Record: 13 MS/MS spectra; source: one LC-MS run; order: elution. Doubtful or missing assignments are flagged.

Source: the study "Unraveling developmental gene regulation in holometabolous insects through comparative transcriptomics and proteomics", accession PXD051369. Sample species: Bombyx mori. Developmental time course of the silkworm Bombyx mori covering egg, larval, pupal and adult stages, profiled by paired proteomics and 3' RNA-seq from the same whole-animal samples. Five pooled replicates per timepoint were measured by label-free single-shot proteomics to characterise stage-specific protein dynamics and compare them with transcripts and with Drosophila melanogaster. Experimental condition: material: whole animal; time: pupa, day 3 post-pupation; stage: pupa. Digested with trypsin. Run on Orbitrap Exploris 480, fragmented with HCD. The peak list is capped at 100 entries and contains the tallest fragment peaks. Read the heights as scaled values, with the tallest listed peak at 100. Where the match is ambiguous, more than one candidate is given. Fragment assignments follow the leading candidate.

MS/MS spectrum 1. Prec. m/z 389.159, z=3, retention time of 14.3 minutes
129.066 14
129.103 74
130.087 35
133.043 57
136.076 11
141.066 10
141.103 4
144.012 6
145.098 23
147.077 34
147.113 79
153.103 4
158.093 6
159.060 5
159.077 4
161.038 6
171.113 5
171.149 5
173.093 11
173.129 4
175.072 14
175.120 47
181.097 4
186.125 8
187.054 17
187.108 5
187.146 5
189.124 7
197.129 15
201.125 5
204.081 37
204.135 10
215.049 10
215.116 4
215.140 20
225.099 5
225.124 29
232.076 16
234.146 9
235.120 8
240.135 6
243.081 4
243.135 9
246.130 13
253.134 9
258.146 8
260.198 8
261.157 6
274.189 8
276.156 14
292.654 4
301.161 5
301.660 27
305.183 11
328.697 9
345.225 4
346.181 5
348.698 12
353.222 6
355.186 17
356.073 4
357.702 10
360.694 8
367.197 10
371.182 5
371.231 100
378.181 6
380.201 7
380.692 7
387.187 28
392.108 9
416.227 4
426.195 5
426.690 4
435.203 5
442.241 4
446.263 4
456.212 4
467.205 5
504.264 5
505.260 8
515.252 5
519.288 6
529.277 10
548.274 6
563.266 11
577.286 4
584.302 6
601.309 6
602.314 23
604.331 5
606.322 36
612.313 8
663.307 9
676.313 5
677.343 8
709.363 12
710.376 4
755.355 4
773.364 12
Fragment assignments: {"y1 +K": 147.113, "y2 +G": 204.135, "y3 +T": 305.183, "y4 +H": 442.241, "y5 +S": 529.277, "y6 +M[+15.9949]": 676.313, "y7 +P": 773.364, "y7^2": 387.187, "y8^2 +C[+57.0215]": 467.205, "b2 +C[+57.0215]A": 232.076, "b3 +C[+57.0215]": 392.108, "y1-H2O": 129.103, "y1-NH3": 130.087, "y2-H2O": 186.125, "y2-NH3": 187.108, "y6-CH4SO": 612.313, "y7-CH4SO": 709.363, "y7-H2O": 755.355, "y7-CH4SO^2": 355.186, "y7-H2O^2": 378.181, "y8-CH4SO^2": 435.203, "a1": 133.043, "a2": 204.081}
Best match: C[+57.0215]AC[+57.0215]PM[+15.9949]SHTGK picked at isotope +1
Confidence: 99%
Alternatives: none
Calculated mass: 1163.4522 Da
Precursor neutral mass: 1164.455 Da (M+1 peak)

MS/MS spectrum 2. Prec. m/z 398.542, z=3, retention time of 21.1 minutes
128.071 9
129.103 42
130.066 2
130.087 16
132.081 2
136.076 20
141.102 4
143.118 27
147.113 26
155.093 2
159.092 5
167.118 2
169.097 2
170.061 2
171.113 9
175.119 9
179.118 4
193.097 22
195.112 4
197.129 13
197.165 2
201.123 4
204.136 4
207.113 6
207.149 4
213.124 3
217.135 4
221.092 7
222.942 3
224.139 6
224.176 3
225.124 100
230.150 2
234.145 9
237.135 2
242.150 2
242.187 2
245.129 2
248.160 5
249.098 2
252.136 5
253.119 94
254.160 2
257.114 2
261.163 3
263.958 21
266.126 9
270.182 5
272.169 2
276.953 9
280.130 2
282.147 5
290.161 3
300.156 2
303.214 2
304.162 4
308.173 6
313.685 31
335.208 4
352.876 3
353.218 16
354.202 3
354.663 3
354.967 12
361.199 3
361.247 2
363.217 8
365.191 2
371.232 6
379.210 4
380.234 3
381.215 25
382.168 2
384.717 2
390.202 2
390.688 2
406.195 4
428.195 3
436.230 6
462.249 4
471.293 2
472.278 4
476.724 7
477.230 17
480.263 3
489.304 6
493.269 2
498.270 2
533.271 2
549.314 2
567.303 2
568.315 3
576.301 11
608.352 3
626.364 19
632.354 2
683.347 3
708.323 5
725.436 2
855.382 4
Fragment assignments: {"y1 +R": 175.119, "y5": 708.323, "y5^2": 354.663, "y6 +F": 855.382, "y6^2": 428.195, "y7^2 +P": 476.724, "y8^2 +I": 533.271, "b2 +KI": 242.187, "b2-H2O": 224.176}
Best match: KIPFSH[+57.0215]HDR
Confidence: 20%
Alternatives: KIPFSHH[+57.0215]DR [20%]
The peaks do not settle the modification site.
Precursor neutral mass: 1192.604 Da

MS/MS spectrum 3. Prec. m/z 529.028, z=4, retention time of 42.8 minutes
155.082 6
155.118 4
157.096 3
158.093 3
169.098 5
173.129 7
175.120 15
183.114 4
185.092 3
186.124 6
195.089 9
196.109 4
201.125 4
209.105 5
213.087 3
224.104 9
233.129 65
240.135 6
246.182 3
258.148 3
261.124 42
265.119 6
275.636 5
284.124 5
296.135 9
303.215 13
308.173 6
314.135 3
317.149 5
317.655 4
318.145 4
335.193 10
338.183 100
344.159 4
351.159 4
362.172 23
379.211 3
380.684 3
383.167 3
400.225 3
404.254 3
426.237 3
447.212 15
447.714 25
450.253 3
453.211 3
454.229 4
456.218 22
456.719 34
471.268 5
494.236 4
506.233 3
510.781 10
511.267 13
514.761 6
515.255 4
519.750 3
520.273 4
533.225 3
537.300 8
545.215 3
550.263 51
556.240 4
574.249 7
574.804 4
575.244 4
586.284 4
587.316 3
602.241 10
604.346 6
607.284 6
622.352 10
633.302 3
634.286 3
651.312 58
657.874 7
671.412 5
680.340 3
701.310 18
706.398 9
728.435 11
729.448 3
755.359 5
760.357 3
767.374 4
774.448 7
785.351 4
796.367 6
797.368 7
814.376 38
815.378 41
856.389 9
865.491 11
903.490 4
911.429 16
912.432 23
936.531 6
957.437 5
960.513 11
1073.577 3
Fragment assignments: {"y2 +VK": 246.182, "y4 +GT": 404.254, "y7 +PGL": 671.412, "y8 +G": 728.435, "y9 +H": 865.491, "y10 +A": 936.531, "y11 +H": 1073.577, "y11^2": 537.300, "y13^2 +AV": 622.352, "y14^2 +A": 657.874, "y15^2 +P": 706.398, "y15^3": 471.268, "b2 +VG": 157.096, "b4 +KD": 400.225, "b5 +D": 515.255, "b6 +A": 586.284, "b7 +D": 701.310, "b7^2": 351.159}
Best match: VGKDDADPAAVHAHGPGLGTVK picked at isotope +1
Confidence: 90%
Alternatives: none
Calculated mass: 2111.0760 Da
Precursor neutral mass: 2112.083 Da (M+1 peak)

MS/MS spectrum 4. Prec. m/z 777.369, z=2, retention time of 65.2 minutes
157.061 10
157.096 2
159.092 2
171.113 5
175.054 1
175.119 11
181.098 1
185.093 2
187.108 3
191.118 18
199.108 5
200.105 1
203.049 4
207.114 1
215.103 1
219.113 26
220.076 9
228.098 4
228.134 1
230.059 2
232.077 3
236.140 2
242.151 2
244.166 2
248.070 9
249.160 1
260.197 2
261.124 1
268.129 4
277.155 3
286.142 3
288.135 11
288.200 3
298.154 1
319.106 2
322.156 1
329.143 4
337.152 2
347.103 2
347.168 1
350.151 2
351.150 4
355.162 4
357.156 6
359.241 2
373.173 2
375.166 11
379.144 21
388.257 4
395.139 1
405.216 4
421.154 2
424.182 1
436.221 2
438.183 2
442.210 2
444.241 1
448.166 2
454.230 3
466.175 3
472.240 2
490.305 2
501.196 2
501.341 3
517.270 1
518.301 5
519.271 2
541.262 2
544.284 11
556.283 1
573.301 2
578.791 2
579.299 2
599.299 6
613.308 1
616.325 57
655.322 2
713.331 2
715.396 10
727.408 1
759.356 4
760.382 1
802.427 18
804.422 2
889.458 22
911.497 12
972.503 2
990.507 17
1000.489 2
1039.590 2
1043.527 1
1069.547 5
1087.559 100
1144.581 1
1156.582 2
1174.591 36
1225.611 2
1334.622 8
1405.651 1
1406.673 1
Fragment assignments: {"y1 +R": 175.119, "y2 +I": 288.200, "y3 +A": 359.241, "y4 +C[+57.0215]": 519.271, "y5 +P": 616.325, "y6 +V": 715.396, "y7 +S": 802.427, "y8 +S": 889.458, "y9 +T": 990.507, "y10 +P": 1087.559, "y10^2": 544.284, "y11 +S": 1174.591, "y12 +C[+57.0215]": 1334.622, "y13 +A": 1405.651, "b2 +FA": 219.113, "b3 +C[+57.0215]": 379.144, "b4 +S": 466.175, "y5-NH3": 599.299, "y9-H2O": 972.503, "y10-H2O": 1069.547, "y11-H2O": 1156.582, "y11-H2O^2": 578.791, "b4-H2O": 448.166, "a2": 191.118, "a3": 351.150, "a4": 438.183, "int SP-CO": 157.096, "int PT-CO": 171.113, "int PT-H2O": 181.098, "int SP": 185.093, "int SV": 187.108, "int PT": 199.108, "int C[+57.0215]S-CO": 220.076, "int C[+57.0215]S-H2O": 230.059, "int AC[+57.0215]": 232.077, "int C[+57.0215]S": 248.070, "int SPT-H2O": 268.129, "int SPT": 286.142, "int AC[+57.0215]S": 319.106, "int SPTS": 373.173, "int PC[+57.0215]AI": 442.210, "int PTSSV": 472.240}
Best match: FAC[+57.0215]SPTSSVPC[+57.0215]AIR picked at isotope +1
Confidence: 99%
Alternatives: none
Calculated mass: 1551.7174 Da
Precursor neutral mass: 1552.723 Da (M+1 peak)

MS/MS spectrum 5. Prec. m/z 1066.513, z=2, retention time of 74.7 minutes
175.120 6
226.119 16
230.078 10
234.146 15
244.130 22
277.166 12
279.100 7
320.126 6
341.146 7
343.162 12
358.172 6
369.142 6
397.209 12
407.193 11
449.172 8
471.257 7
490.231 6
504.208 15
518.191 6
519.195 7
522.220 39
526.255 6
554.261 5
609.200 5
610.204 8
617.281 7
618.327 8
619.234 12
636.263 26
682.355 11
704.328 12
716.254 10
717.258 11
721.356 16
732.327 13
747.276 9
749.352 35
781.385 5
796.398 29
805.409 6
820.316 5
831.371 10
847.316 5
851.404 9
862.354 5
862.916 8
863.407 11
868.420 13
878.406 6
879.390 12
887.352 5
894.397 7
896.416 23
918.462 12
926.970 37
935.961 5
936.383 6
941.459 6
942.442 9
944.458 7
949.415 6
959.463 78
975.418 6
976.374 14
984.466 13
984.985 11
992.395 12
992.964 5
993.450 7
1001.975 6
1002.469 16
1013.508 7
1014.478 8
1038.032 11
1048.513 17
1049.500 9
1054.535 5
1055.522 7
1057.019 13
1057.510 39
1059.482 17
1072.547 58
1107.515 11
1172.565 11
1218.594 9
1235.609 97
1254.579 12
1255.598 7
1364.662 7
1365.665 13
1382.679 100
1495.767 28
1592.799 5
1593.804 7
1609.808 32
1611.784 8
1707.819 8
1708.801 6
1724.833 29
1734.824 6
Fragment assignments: {"y2 +SK": 234.146, "y3 +Y": 397.209, "y4 +E": 526.255, "y5 +R": 682.355, "y6 +N": 796.398, "y7 +Y": 959.463, "y8 +I": 1072.547, "y9 +Y": 1235.609, "y10 +F": 1382.679, "y11 +L": 1495.767, "y12 +N": 1609.808, "y12^2": 805.409, "y13 +D": 1724.833, "y13^2": 862.916, "y14^2 +K": 926.970, "b2 +YD": 279.100, "b3 +K": 407.193, "b4 +D": 522.220, "b5 +N": 636.263, "b6 +L": 749.352, "b7 +F": 896.416, "b8 +Y": 1059.482, "b9 +I": 1172.565, "b13": 1734.824, "b15^2 +YS": 992.964, "y7-H2O": 941.459, "y7-NH3": 942.442, "y8-H2O": 1054.535, "y8-NH3": 1055.522, "y9-NH3": 1218.594, "y10-H2O": 1364.662, "y10-NH3": 1365.665, "y12-NH3": 1592.799, "y13-NH3": 1707.819, "y14-NH3^2": 918.462, "b4-H2O": 504.208, "b5-NH3": 619.234, "b6-NH3": 732.327, "b7-H2O": 878.406, "b7-NH3": 879.390, "a6": 721.356, "a7": 868.420, "precursor-H2O^2": 1057.019, "precursor-NH3^2": 1057.510, "int DN": 230.078, "int DK": 244.130, "int DNL": 343.162, "int KDN": 358.172, "int KDNL": 471.257, "int DNLF": 490.231, "int YIYN": 554.261, "y12-NH3+i": 1593.804}
Best match: YDKDNLFYIYNREYSK picked at isotope +1
Confidence: 99%
Alternatives: none
Calculated mass: 2130.0058 Da
Precursor neutral mass: 2131.011 Da (M+1 peak)

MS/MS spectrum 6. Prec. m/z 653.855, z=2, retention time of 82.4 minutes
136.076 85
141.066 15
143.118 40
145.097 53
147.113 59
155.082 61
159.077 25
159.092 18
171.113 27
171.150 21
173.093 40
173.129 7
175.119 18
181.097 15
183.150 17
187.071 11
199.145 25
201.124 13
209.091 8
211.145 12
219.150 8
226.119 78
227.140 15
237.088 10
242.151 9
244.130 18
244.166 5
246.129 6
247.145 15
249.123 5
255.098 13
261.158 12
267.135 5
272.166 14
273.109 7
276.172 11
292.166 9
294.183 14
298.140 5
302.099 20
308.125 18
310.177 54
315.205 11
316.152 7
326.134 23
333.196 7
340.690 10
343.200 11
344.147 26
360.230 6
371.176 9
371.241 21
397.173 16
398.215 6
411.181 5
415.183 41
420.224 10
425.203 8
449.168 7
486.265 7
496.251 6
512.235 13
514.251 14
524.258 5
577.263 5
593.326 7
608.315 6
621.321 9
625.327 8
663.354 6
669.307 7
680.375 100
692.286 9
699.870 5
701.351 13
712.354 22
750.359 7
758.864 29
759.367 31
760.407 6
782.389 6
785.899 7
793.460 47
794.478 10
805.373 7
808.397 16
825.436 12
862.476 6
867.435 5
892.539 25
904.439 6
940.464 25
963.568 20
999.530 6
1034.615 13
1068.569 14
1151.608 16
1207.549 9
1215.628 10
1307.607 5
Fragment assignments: {"y1 +R": 175.119, "y3 +VP": 371.241, "y4 +D": 486.265, "y6 +PP": 680.375, "y6^2": 340.690, "y7 +I": 793.460, "y9 +AV": 963.568, "b2 +[+42.0106]-ET": 273.109, "b3 +A": 344.147, "b4 +A": 415.183, "b5 +V": 514.251, "y6-NH3": 663.354, "b2-H2O": 255.098, "b3-H2O": 326.134, "b4-H2O": 397.173, "a3": 316.152, "int TAA-H2O": 226.119, "int AAV": 242.151, "int TAA": 244.130, "int TAAV": 343.200}
Best match: [+42.0106]-ETAAVIPPDVPR
Confidence: 80%
Alternatives: none
Precursor neutral mass: 1305.695 Da

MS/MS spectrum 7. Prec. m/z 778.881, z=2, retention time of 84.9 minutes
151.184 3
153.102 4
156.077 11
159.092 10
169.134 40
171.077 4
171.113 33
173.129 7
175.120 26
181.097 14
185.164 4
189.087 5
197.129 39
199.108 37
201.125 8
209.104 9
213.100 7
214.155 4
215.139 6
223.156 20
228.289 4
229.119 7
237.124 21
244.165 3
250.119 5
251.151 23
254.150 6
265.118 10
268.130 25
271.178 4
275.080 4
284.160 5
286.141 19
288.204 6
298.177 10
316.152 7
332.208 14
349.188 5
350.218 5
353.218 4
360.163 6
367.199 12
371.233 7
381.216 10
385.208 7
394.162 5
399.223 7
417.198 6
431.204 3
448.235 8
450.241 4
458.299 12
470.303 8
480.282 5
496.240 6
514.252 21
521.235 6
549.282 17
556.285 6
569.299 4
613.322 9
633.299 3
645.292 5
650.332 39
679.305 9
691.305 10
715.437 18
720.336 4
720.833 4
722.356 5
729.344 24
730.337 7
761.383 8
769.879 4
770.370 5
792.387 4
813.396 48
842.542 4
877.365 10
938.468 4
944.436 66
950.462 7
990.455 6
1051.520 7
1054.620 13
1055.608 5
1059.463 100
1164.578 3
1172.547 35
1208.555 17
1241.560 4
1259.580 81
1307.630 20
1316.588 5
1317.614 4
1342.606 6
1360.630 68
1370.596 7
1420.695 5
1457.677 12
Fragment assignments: {"y1 +R": 175.120, "y2 +L": 288.204, "y3 +C[+57.0215]": 448.235, "y4 +T": 549.282, "y5 +T": 650.332, "y6 +Y": 813.396, "y7 +M": 944.436, "y8 +D": 1059.463, "y9 +L": 1172.547, "y10 +S": 1259.580, "y11 +T": 1360.630, "y12 +P": 1457.677, "y12^2": 729.344, "b2 +VP": 197.129, "b3 +T": 298.177, "b4 +S": 385.208, "b6 +LD": 613.322, "y2-NH3": 271.178, "y3-NH3": 431.204, "y5-NH3": 633.299, "y8-H2O^2": 521.235, "y10-H2O": 1241.560, "y11-H2O": 1342.606, "y12-H2O^2": 720.336, "y12-NH3^2": 720.833, "b4-H2O": 367.199, "b5-H2O": 480.282, "b9-H2O": 990.455, "a2": 169.134, "precursor-H2O^2": 769.879, "precursor-NH3^2": 770.370, "int TS-H2O": 171.077, "int PT-CO": 171.113, "int SL-CO": 173.129, "int PT-H2O": 181.097, "int TS": 189.087, "int PT": 199.108, "int SL": 201.125, "int LD": 229.119, "int YT-CO": 237.124, "int YT": 265.118, "int PTS-H2O": 268.130, "int PTS": 286.141, "int SLD": 316.152, "int PTSL": 399.223, "int TSLD": 417.198, "int PTSLD": 514.252, "int PTSLDM": 645.292}
Best match: VPTSLDMYTTC[+57.0215]LR
Confidence: 99%
Alternatives: none
Calculated mass: 1555.7375 Da
Precursor neutral mass: 1555.747 Da

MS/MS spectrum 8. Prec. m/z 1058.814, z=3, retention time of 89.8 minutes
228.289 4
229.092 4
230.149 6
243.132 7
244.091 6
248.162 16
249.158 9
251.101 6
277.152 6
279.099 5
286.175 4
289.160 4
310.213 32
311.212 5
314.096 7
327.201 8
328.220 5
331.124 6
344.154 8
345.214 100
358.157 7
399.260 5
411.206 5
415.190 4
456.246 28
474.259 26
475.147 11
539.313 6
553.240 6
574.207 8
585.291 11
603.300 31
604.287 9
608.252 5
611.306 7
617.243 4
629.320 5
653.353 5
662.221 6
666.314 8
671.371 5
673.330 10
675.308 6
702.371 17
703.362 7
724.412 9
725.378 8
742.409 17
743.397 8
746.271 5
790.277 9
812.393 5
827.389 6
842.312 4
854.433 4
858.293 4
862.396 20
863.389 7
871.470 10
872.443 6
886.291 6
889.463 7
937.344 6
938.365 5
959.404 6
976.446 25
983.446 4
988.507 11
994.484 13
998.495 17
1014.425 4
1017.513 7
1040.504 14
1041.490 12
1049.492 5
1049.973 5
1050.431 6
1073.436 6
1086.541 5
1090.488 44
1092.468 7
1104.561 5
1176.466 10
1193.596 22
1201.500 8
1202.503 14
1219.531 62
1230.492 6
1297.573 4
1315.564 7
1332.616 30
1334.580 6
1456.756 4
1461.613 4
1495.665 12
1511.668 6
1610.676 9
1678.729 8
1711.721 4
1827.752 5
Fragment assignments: {"y2 +TK": 248.162, "y3 +P": 345.214, "y4 +E": 474.259, "y5 +E": 603.300, "y6 +V": 702.371, "y7 +C[+57.0215]": 862.396, "y8 +N": 976.446, "y9 +N": 1090.488, "y10 +E": 1219.531, "y11 +L": 1332.616, "y12 +Y": 1495.665, "y13 +D": 1610.676, "y14 +T": 1711.721, "b3 +ITL": 328.220, "b4 +A": 399.260, "b7 +GTN": 671.371, "b8 +A": 742.409, "b9 +F": 889.463, "b11 +QS": 1104.561, "b16": 1678.729, "y2-H2O": 230.149, "y3-H2O": 327.201, "y4-H2O": 456.246, "y5-H2O": 585.291, "y8-NH3": 959.404, "y9-NH3": 1073.436, "y10-H2O": 1201.500, "y10-NH3": 1202.503, "y11-NH3": 1315.564, "b3-H2O": 310.213, "b6-H2O": 539.313, "b7-H2O": 653.353, "b8-H2O": 724.412, "b8-NH3": 725.378, "b9-H2O": 871.470, "b9-NH3": 872.443, "b11-H2O": 1086.541, "int NN": 229.092, "int LE": 243.132, "int NE": 244.091, "int DY-CO": 251.101, "int DY": 279.099, "int TLA": 286.175, "int SNE": 331.124, "int AGTN": 344.154}
Best match: ITLAGTNAFQSNEDTDYLENNC[+57.0215]VEEPTK picked at isotope +1
Confidence: 95%
Alternatives: none
Calculated mass: 3172.4143 Da
Precursor neutral mass: 3173.420 Da (M+1 peak)

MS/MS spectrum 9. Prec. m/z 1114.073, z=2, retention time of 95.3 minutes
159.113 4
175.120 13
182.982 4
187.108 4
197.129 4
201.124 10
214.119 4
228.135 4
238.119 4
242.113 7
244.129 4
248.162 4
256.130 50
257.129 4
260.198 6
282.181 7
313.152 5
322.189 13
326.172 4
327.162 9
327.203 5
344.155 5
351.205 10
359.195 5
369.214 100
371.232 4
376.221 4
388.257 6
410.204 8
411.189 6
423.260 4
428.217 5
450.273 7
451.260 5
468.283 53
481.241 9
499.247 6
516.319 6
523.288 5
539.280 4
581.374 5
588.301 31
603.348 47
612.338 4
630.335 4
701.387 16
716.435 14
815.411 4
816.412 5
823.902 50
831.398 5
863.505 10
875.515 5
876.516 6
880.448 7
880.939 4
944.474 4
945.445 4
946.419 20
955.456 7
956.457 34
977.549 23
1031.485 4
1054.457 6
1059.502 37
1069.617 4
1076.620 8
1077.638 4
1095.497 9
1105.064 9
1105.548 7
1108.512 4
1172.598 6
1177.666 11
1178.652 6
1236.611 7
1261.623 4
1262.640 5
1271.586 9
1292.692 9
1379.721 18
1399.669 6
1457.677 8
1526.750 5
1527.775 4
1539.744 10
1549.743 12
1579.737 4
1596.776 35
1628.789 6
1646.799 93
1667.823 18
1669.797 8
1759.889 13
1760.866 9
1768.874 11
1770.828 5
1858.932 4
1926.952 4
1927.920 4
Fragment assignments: {"y2 +LK": 260.198, "y3 +Q": 388.257, "y4 +Q": 516.319, "y5 +S": 603.348, "y6 +I": 716.435, "y7 +F": 863.505, "y8 +N": 977.549, "y9 +V": 1076.620, "y10 +T": 1177.666, "y11 +D": 1292.692, "y12 +S": 1379.721, "y13 +C[+57.0215]": 1539.744, "y14 +G": 1596.776, "y15 +A": 1667.823, "y16 +T": 1768.874, "y18 +GT": 1926.952, "b2 +IS": 201.124, "y3-NH3": 371.232, "y14-NH3": 1579.737, "y18-NH3^2": 955.456, "b3-H2O": 282.181, "b7-H2O": 612.338, "precursor-NH3^2": 1105.064, "int SVG": 244.129, "int VGTT": 359.195}
Best match: ISVGTTAGC[+57.0215]SDTVNFISQQLK picked at isotope +1
Confidence: 90%
Alternatives: none
Calculated mass: 2225.0998 Da
Precursor neutral mass: 2226.131 Da (M+1 peak)

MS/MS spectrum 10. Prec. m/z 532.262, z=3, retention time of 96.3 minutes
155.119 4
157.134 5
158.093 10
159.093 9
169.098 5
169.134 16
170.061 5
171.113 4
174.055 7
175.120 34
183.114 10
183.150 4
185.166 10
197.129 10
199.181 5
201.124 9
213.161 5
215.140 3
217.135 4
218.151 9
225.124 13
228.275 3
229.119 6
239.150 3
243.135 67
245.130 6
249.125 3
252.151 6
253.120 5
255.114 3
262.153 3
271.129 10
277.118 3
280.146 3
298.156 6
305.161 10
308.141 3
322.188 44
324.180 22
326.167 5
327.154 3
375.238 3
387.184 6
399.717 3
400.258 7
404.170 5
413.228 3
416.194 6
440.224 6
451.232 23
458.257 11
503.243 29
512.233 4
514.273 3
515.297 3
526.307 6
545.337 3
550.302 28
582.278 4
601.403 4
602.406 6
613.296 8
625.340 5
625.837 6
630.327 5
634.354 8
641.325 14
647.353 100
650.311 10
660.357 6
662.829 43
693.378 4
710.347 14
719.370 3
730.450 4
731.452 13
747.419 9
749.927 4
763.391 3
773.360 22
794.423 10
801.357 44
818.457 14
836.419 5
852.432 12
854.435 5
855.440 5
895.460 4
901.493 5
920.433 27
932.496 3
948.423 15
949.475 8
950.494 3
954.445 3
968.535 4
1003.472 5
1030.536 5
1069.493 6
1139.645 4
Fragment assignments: {"y1 +R": 175.120, "y2 +F": 322.188, "y3 +E": 451.232, "y4 +V": 550.302, "y5 +P": 647.353, "y5^2": 324.180, "y6 +F": 794.423, "y7 +C[+57.0215]": 954.445, "y8 +D": 1069.493, "y9^2 +R": 613.296, "y10^2 +V": 662.829, "y11^2 +I": 719.370, "b2 +[+42.0106]-DI": 271.129, "b5 +VRD": 641.325, "b6 +C[+57.0215]": 801.357, "b7 +F": 948.423, "y1-NH3": 158.093, "y2-NH3": 305.161, "y5-NH3": 630.327, "b2-H2O": 253.120, "a2": 243.135, "a6": 773.360, "a7": 920.433, "int PV-CO": 169.134, "int IV-CO": 185.166, "int PV": 197.129, "int VE-CO": 201.124, "int IV": 213.161, "int FP-CO": 217.135, "int VE": 229.119, "int FP": 245.130, "int EF-CO": 249.125, "int EF": 277.118}
Best match: [+42.0106]-DIVRDC[+57.0215]FPVEFR
Confidence: 85%
Alternatives: none
Calculated mass: 1593.7610 Da
Precursor neutral mass: 1593.764 Da

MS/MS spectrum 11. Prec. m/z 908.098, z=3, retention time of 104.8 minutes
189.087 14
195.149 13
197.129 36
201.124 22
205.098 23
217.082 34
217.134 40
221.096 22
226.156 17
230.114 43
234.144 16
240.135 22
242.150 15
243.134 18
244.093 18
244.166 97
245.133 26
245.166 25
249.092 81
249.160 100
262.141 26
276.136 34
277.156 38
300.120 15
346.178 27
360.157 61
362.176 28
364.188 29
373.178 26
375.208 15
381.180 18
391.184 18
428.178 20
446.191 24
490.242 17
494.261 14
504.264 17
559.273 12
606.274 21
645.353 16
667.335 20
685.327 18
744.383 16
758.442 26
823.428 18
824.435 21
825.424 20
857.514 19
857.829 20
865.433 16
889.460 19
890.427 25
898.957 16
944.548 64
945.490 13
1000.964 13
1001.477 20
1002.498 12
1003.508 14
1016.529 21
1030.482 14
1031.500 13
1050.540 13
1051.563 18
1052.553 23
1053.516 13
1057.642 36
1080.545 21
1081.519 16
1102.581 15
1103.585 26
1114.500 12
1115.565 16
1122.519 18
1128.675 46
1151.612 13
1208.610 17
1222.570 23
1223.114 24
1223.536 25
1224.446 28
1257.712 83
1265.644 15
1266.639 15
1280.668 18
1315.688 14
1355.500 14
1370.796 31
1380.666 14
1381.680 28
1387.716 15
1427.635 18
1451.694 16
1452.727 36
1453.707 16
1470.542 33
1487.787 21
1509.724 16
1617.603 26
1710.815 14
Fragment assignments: {"y2 +DK": 262.141, "y3 +E": 391.184, "y4 +I": 504.264, "y5 +Y": 667.335, "y10": 1208.610, "y12 +WD": 1509.724, "y17^2": 1000.964, "y19^2 +NE": 1122.519, "y21^2 +SI": 1222.570, "b2 +IY": 277.156, "b3 +S": 364.188, "y3-H2O": 373.178, "b3-H2O": 346.178, "a2": 249.160}
Best match: IYSINEGYAAEWDKGLQDYIEDK picked at isotope +2
Confidence: 90%
Alternatives: none
Calculated mass: 2719.2653 Da
Precursor neutral mass: 2721.272 Da (M+2 peak)

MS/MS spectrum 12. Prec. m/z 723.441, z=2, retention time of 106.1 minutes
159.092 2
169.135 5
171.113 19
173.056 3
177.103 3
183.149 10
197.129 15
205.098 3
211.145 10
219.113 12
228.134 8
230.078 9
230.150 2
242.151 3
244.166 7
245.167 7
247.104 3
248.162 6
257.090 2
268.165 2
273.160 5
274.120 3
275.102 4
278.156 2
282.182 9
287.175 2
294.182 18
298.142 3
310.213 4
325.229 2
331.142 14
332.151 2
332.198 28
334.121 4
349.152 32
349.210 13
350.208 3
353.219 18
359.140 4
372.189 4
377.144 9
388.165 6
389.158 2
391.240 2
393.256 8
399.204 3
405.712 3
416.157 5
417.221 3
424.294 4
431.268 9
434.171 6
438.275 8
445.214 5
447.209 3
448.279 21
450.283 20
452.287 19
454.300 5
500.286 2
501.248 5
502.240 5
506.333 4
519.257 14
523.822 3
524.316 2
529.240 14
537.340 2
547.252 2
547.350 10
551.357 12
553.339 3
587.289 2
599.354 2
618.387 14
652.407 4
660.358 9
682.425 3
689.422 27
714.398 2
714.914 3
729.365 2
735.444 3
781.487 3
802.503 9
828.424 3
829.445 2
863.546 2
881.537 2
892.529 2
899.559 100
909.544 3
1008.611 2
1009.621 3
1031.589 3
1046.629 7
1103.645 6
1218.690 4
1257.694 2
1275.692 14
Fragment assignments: {"y2 +PK": 244.166, "y4 +PL": 454.300, "y6 +VE": 682.425, "y7 +V": 781.487, "y7^2": 391.240, "y8 +Q": 909.544, "y9 +V": 1008.611, "b2 +[+26.0157]-IG": 197.129, "b3 +L": 310.213, "b4 +Q": 438.275, "b5 +V": 537.340, "b8 +QVV": 863.546, "y8-NH3": 892.529, "a2": 169.135, "y9+i": 1009.621}
Best match: [+26.0157]-IGLQVQVVEPLPK
Confidence: 40%
Alternatives: none
Precursor neutral mass: 1444.867 Da

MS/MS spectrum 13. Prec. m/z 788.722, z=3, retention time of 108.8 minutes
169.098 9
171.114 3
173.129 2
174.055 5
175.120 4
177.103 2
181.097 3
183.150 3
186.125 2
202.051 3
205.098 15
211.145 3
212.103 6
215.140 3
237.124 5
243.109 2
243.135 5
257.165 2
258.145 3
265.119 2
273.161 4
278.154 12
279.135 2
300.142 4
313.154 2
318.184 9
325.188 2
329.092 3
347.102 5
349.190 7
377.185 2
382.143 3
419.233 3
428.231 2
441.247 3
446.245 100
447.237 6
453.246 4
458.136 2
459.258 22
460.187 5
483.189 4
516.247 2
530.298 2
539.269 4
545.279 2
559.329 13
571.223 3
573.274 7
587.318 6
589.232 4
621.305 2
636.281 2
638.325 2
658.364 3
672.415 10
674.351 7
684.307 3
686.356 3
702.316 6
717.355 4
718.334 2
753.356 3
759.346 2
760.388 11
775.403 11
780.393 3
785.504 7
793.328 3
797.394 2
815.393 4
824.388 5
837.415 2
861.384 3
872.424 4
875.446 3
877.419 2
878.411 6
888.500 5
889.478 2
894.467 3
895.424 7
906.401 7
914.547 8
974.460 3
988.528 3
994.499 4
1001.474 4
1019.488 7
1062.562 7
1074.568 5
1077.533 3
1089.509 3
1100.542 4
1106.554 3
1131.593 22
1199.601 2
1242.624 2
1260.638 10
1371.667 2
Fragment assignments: {"y4": 459.258, "y5 +A": 530.298, "y6 +G": 587.318, "y7 +S": 674.351, "y8 +T": 775.403, "y10 +W[+31.9898]L": 1106.554, "b2 +NP": 212.103, "b3 +L": 325.188, "b4 +Q": 453.246, "b6 +NA": 638.325, "b7 +D": 753.356, "b8 +A": 824.388, "b9 +A": 895.424, "b10 +V": 994.499, "y2-NH3": 258.145, "y4-H2O": 441.247, "y15-H2O^2": 797.394, "b6-NH3": 621.305, "b9-H2O": 877.419, "b9-NH3": 878.411, "b11-H2O": 1077.533}
Best match: NPLQNADAAVTYW[+31.9898]LTSGAPSQK
Confidence: 85%
Alternatives: none
Calculated mass: 2363.1394 Da
Precursor neutral mass: 2363.144 Da